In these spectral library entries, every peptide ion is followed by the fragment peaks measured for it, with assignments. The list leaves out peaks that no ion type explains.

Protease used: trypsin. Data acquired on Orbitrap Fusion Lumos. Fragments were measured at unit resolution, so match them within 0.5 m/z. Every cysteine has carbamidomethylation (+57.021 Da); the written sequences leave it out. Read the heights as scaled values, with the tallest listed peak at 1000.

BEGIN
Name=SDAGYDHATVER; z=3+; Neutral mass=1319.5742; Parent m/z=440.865
- m=157.1;h=168 "y1-H2O"
- m=175.1;h=292 "y1"
- m=203.1;h=236 "b2"
- m=356.9;h=352 "y6(2+)"
- m=403.2;h=121 "y3"
- m=405.3;h=81 "y7-H2O(2+)"
- m=414.3;h=279 "y7(2+)"
- m=486.7;h=148 "y8-H2O(2+)"
- m=496.0;h=238 "y8(2+)"
- m=504.3;h=331 "y4"
- m=515.3;h=123 "y9-H2O(2+)"
- m=524.5;h=699 "y9(2+)"
- m=559.9;h=1000 "y10(2+)"
- m=575.3;h=569 "y5"
- m=608.5;h=141 "y11-H2O(2+)"
- m=617.5;h=307 "y11(2+)"
- m=712.4;h=404 "y6"
- m=827.5;h=294 "y7"
- m=990.5;h=46 "y8"
END
Chance of being right: 99%

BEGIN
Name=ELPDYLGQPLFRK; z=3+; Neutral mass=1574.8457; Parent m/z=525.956
- m=215.3;h=285 "a2"
- m=243.1;h=72 "b2"
- m=330.9;h=273 "y5(2+)"
- m=423.4;h=84 "y7(2+)"
- m=445.5;h=698 "y11(3+)"
- m=450.4;h=114 "y3"
- m=455.3;h=55 "b4"
- m=479.9;h=136 "y8(2+)"
- m=561.5;h=293 "y9(2+)"
- m=563.4;h=207 "y4"
- m=619.1;h=302 "y10(2+)"
- m=658.6;h=163 "y11-H2O(2+)"
- m=660.5;h=713 "y5"
- m=667.6;h=1000 "y11(2+)"
- m=731.5;h=47 "b6"
- m=771.5;h=45 "y6-NH3"
- m=788.5;h=91 "b7 or y6"
- m=845.5;h=416 "y7"
- m=958.7;h=152 "y8"
- m=1121.7;h=89 "y9"
- m=1236.7;h=89 "y10"
END
Chance of being right: 99%

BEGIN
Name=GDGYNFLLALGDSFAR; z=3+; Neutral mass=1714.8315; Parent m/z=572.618
- m=157.1;h=26 "y1-H2O"
- m=173.0;h=27 "b2"
- m=480.3;h=219 "y4"
- m=490.2;h=21 "b5-NH3"
- m=595.3;h=204 "y5"
- m=634.4;h=36 "y6-H2O"
- m=636.2;h=31 "b6-H2O"
- m=637.3;h=55 "b6-NH3"
- m=652.3;h=1000 "y6"
- m=654.2;h=60 "b6"
- m=749.4;h=105 "b7-H2O"
- m=765.4;h=378 "y7"
- m=767.4;h=78 "b7"
- m=836.5;h=343 "y8"
- m=862.4;h=76 "b8-H2O"
- m=880.4;h=70 "b8"
- m=933.5;h=99 "b9-H2O"
- m=934.4;h=46 "b9-H2O isotope"
- m=949.6;h=197 "y9"
- m=951.5;h=121 "b9"
- m=1062.6;h=42 "y10"
END
Chance of being right: 99%

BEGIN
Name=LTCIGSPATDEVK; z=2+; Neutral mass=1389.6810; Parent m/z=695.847
- m=215.2;h=33 "b2"
- m=246.2;h=109 "y2"
- m=357.2;h=186 "b3-H2O"
- m=375.2;h=121 "b3 or y3"
- m=460.4;h=22 "a4"
- m=488.3;h=21 "b4"
- m=490.3;h=29 "y4"
- m=589.0;h=50 "y11(2+)"
- m=591.4;h=51 "y5"
- m=662.3;h=23 "y6"
- m=729.5;h=22 "b7"
- m=741.4;h=29 "y7-H2O"
- m=759.4;h=415 "y7"
- m=828.5;h=22 "y8-H2O"
- m=846.5;h=168 "y8"
- m=885.5;h=89 "y9-H2O"
- m=903.5;h=1000 "y9"
- m=1016.6;h=363 "y10"
- m=1159.6;h=35 "y11-NH3"
- m=1176.6;h=233 "y11"
- m=1277.7;h=30 "y12"
END
Chance of being right: 99%